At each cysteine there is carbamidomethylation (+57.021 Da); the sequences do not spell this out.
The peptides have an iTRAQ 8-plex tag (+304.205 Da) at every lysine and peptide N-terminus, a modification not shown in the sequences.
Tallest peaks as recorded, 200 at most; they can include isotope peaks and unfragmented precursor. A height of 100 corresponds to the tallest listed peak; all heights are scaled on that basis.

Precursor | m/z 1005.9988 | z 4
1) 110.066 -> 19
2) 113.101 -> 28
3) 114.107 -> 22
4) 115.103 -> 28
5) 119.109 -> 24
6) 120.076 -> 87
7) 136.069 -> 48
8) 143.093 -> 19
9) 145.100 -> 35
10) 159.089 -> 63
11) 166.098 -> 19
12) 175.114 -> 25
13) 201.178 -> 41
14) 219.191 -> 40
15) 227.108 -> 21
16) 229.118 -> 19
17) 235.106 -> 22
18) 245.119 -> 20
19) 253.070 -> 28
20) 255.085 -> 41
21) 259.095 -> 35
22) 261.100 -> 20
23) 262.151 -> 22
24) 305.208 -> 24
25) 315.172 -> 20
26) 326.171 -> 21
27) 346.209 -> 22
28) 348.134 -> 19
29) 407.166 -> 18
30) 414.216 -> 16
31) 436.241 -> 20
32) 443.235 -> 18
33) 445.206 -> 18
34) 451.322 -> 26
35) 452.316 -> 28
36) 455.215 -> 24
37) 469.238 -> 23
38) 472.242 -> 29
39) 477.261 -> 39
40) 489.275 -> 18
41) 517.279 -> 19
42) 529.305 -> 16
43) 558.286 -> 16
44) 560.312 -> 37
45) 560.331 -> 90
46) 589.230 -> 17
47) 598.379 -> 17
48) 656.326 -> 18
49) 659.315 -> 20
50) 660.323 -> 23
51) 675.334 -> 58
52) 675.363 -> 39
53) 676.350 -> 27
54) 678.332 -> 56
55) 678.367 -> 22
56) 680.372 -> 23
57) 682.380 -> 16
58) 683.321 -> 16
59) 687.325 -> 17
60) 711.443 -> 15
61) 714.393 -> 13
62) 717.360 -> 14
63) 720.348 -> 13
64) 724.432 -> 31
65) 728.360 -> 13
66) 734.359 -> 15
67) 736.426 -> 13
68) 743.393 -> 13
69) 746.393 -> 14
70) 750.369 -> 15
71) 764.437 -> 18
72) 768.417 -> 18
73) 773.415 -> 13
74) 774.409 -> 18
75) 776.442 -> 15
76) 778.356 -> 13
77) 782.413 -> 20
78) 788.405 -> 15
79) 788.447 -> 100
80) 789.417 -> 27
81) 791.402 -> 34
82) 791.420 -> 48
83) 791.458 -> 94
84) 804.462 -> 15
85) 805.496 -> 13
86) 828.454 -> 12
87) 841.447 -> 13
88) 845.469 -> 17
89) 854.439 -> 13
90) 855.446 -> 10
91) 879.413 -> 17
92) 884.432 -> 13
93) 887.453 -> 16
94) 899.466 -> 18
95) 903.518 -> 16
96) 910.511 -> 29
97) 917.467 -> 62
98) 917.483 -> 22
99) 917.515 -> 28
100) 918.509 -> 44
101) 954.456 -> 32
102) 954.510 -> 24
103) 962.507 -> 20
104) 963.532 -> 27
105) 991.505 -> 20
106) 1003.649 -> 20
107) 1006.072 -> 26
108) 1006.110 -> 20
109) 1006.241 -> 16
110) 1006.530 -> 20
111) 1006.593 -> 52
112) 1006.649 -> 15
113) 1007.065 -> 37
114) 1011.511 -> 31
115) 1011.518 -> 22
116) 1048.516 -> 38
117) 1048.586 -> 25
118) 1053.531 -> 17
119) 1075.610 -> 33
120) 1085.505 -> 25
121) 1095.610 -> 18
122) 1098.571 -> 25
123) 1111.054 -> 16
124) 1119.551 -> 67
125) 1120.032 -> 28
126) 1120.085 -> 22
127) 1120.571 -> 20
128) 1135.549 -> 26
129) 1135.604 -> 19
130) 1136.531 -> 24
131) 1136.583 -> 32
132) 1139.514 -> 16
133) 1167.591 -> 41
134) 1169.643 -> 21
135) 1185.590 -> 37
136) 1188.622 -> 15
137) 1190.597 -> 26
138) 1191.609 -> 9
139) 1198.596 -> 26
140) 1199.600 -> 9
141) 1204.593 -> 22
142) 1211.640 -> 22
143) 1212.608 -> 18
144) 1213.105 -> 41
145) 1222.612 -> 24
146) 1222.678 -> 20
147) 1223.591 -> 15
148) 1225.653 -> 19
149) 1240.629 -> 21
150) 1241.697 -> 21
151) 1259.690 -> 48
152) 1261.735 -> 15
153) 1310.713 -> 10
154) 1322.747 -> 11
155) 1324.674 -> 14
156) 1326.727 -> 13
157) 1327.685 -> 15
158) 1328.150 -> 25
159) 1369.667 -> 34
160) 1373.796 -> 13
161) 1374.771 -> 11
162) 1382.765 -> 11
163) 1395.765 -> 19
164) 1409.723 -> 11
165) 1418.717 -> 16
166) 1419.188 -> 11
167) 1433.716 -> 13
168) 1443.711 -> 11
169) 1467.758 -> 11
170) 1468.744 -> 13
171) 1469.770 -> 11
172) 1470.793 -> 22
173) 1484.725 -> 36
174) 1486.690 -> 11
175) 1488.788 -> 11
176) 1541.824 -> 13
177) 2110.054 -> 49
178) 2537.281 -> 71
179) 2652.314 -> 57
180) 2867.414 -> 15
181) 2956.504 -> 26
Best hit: GDNSLYGSSPIDYGHIEQWIDFSSMEIDANISR (probable, 90%)
PTMs: only the fixed ones
Calculated monoisotopic mass: 4019.8790 Da
Error: +21.6 ppm
Matched intensity: 17%
Bonds covered: 14 of 32
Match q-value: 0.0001
Neutral mass: 4019.966 Da
Order taken from the database: G1-D2, N3-S4, Y6-G7, P10-Q18, W19-D21, F22-S23, E26-I27, N30-I31, S32-R33
Peak assignments: 262.151 [y_2]; 489.275 [y_4]; 560.312 [y_5]; 675.334 [y_6]; 917.467 [y_8]; 1048.516 [y_9]; 1135.549 [y_10]; 1369.667 [y_12]; 477.261 [b_2]; 678.332 [b_4]; 791.420 [b_5]; 1011.511 [b_7]; 1185.590 [b_9]; 1119.551 [b_18^2+]; 472.242 [y_4-NH3]; 899.466 [y_8-H2O]; 660.323 [b_4-H2O]; 773.415 [b_5-H2O]; 113.101 [reporter]; 114.107 [reporter]; 115.103 [reporter]; 119.109 [reporter]

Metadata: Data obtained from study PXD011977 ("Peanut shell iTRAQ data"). Species of origin: Arachis hypogaea. Recorded for this sample: run type: fraction series; material: shell; extract: high-pH reversed-phase peptide fraction; itraq channels: mixed treatment conditions. Digestion: trypsin. Data acquired on TripleTOF 5600.